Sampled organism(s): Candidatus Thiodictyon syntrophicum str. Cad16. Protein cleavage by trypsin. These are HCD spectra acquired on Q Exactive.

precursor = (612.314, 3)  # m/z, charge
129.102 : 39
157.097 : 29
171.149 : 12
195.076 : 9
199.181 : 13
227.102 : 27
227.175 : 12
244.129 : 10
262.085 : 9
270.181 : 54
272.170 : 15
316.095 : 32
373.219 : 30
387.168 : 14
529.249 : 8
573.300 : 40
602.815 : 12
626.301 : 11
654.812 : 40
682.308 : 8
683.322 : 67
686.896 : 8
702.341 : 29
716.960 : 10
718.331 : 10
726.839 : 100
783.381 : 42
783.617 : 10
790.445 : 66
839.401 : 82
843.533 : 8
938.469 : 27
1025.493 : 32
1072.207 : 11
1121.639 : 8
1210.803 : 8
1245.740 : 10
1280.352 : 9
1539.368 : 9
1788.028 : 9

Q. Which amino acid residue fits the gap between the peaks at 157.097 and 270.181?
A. Taking the difference yields 113.084, in agreement with leucine or isoleucine (L/I), residue mass 113.084.

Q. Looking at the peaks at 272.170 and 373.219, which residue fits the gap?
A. The difference is 101.049, which corresponds to threonine (T), residue mass 101.048.

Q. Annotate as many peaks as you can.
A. a2 = 129.102, b2 = 157.097, internal IL-CO = 199.181, internal PE = 227.102, internal IL = 227.175, b3 = 270.181, y2 = 272.170, y3 = 373.219, y5 = 573.300, y11(2+) = 626.301, y12(2+) = 654.812, y13(2+) = 683.322, y6 = 702.341, y14-NH3(2+) = 718.331, y14(2+) = 726.839, y15(2+) = 783.381, y7 = 839.401, y8 = 938.469, y9 = 1025.493

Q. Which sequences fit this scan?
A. GVILSGGPESVHEAETPR
Confidence: near certain

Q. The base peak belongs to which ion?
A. m/z 726.839: y14(2+), the last 14 residues (SGGPESVHEAETPR), charge 2+.